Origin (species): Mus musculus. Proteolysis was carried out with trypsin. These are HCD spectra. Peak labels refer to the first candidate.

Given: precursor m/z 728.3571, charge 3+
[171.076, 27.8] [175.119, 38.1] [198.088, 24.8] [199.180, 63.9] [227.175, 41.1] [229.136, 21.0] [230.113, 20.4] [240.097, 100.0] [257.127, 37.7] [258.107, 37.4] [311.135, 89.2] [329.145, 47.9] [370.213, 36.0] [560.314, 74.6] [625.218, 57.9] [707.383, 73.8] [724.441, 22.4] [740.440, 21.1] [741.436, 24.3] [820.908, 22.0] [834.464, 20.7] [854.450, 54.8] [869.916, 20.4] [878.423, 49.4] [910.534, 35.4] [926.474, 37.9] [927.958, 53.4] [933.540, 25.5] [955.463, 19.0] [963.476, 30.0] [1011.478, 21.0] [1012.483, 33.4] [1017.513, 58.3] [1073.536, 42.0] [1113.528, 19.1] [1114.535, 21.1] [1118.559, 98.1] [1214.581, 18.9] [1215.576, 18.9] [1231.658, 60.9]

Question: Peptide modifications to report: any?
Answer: Yes, the following: acetylation on the N-terminus.

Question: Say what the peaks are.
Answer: 175.119 is y(1)+ +R | 560.314 is y(5)+ | 707.383 is y(6)+ +F | 854.450 is y(7)+ +F | 1017.513 is y(8)+ +Y | 1118.559 is y(9)+ +T | 820.908 is y(14)++ | 878.423 is y(15)++ +D | 927.958 is y(16)++ +V | 963.476 is y(17)++ +A | 171.076 is b(2)+ +[+42.0106]-AG | 258.107 is b(3)+ +S | 329.145 is b(4)+ +A | 869.916 is y(15)-NH3++ | 240.097 is b(3)-H2O+ | 311.135 is b(4)-H2O+ | 230.113 is a(3)+

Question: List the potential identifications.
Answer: [+42.0106]-AGSAVDSANHLTYFFGNITR
Confidence: almost certain
Other candidates: none found

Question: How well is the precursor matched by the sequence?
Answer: Referenced to the computed m/z of 728.3554, the error is +2.4 ppm.

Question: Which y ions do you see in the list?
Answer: y1, y5, y6, y7, y8, y9, y14, y15, y16 and y17.

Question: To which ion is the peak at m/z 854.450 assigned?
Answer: Ion: y(7)+. m/z: 854.450. Corresponds to the last 7 residues (FFGNITR), charge 1+.